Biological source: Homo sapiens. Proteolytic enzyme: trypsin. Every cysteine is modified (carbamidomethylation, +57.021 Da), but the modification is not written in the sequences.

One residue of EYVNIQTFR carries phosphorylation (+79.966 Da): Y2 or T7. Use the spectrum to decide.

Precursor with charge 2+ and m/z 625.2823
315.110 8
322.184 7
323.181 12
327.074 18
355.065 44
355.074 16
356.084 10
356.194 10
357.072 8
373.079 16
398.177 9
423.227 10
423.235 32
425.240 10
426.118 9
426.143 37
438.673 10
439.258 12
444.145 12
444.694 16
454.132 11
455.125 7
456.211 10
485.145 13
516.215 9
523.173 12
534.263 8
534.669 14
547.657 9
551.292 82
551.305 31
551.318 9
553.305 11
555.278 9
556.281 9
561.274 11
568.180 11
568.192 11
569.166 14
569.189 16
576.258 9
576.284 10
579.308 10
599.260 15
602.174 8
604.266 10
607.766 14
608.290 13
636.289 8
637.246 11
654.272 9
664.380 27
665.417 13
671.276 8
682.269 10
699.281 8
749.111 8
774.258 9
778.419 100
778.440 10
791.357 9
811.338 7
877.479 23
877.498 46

ion(s): y(4) at 551.292, y(6) at 778.419 and y(7) at 877.498 | fits: Y2 | does not fit: T7. The modified residue is Y2: EY[Phospho]VNIQTFR.

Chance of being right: 99%
Peak identities:
y(6) 778.419
y(4) 551.292
y(7) 877.498
b(2)-H2O 355.065
y(3) 423.235
y(5) 664.380
b(2) 373.079
b(4)-NH3 569.166
a(3) 444.145
b(4)-H2O 568.180
b(3)-H2O 454.132
p-H3PO4 2+ 576.284
int. NIQ 356.194
a(5) 671.276
y(4)-NH3 534.263
b(5) 699.281
y(2) 322.184